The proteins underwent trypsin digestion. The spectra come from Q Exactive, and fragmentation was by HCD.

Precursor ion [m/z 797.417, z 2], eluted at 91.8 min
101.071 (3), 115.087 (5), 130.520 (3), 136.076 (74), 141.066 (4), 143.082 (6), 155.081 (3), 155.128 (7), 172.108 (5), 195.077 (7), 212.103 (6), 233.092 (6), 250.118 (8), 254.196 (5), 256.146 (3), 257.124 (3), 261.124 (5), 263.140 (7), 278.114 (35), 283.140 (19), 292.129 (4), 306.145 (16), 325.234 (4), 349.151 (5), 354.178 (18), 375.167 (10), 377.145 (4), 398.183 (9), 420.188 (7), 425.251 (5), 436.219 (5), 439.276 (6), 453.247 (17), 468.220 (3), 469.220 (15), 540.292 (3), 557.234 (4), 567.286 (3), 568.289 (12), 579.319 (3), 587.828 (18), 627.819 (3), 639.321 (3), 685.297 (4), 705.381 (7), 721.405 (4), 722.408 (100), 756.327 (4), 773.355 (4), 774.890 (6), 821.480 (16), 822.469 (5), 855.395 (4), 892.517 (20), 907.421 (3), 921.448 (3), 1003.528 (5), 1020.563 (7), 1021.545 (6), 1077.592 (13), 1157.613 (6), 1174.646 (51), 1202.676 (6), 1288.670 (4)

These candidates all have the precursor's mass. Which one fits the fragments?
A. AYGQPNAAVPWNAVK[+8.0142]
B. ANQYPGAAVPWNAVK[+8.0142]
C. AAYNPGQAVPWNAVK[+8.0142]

C
Matches among the b and y ions: 13 for A, 9 for B and 15 for C.

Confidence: 0.99
Peaks accounted for: [(101.071, "imm Q"), (115.087, "a2"), (136.076, "imm Y"), (143.082, "b2"), (155.081, "internal-PG"), (155.128, "y1"), (212.103, "internal-NP"), (250.118, "internal-YN-CO"), (254.196, "y2"), (257.124, "internal-GQA"), (278.114, "internal-YN"), (283.140, "internal-PGQ"), (306.145, "b3"), (325.234, "y3"), (349.151, "internal-AYN"), (354.178, "internal-PGQA"), (375.167, "internal-YNP"), (398.183, "internal-PWN"), (420.188, "b4"), (439.276, "y4"), (453.247, "internal-PGQAV"), (469.220, "internal-PWNA"), (557.234, "b6-NH3"), (568.289, "internal-PWNAV"), (579.319, "y11-NH3 2+"), (587.828, "y11 2+"), (685.297, "b7-NH3"), (705.381, "y6-NH3"), (722.408, "y6"), (756.327, "b8-NH3"), (773.355, "b8"), (821.480, "y7"), (855.395, "b9-NH3"), (892.517, "y8"), (1020.563, "y9"), (1077.592, "y10"), (1157.613, "y11-NH3"), (1174.646, "y11")]